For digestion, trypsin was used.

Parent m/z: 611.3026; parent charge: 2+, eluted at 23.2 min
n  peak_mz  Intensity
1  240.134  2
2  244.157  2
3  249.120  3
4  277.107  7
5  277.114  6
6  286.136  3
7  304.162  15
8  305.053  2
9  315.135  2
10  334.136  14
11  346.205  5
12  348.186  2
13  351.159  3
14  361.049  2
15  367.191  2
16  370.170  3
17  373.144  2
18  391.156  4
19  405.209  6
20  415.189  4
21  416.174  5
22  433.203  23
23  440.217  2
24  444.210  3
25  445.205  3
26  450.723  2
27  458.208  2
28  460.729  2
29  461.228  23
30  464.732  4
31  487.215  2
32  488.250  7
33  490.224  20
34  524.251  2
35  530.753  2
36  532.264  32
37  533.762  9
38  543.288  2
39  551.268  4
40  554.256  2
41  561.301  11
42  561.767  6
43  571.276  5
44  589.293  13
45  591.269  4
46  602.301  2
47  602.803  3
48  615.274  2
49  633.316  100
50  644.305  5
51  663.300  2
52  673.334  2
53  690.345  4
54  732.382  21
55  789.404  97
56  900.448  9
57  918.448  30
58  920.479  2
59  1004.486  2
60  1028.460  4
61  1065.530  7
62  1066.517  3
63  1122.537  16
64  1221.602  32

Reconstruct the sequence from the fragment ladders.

The 2+ precursor ion, m/z 611.3026, has neutral mass 1220.591 Da.

From a start of water plus a proton (19.018), the y ions read from the C-terminal end:
y(n) 346.205: +327.187 = a gap, not read here
y(n) 461.228: +115.023 = D
y(n) 532.264: +71.036 = A
y(n) 633.316: +101.052 = T
y(n) 732.382: +99.066 = V
y(n) 789.404: +57.022 = G
y(n) 918.448: +129.044 = a gap consistent with E
y(n) 1065.530: +147.082 = F
y(n) 1122.537: +57.007 = G
From the final y ion to the whole peptide (MH+): 99.06 = V

Stepping through the b ions from the N-terminus, beginning from a proton (1.007):
b(n) 304.162: +303.155 = possibly F + R, or M(+15.99) + R
b(n) 433.203: +129.041 = a gap consistent with E
b(n) 490.224: +57.021 = G
b(n) 589.293: +99.069 = V
b(n) 690.345: +101.052 = T

Together the steps give VGF[129.041]GVTAD[327.187], with each open stretch written as its mass.

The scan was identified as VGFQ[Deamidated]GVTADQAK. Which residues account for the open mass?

- Q[Deamidated]: calculated 129.043, observed 129.041
- QAK: calculated 327.191, observed 327.187
Whole peptide: calculated 1220.604 Da, measured 1220.591.

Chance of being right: 99%
Peak labels: 249.12 int. FQ[Deamidated]-CO; 277.11 int. FQ[Deamidated]; 286.14 int. Q[Deamidated]GV; 304.16 b3; 334.14 int. GFQ[Deamidated]; 346.21 y3; 391.16 int. GFQ[Deamidated]G; 405.21 a4; 415.19 b4-H2O; 416.17 b4-NH3; 433.20 b4; 444.21 y4-NH3; 450.72 y9-H2O^2; 461.23 y4; 490.22 b5; 524.25 y10-H2O^2; 532.26 y5; 561.30 a6; 561.77 y11^2; 571.28 b6-H2O; 589.29 b6; 602.30 precursor-H2O^2; 602.80 precursor-NH3^2; 633.32 y6; 690.35 b7; 732.38 y7; 789.40 y8; 900.45 y9-H2O; 918.45 y9; 1065.53 y10; 1122.54 y11; 1221.60 precursor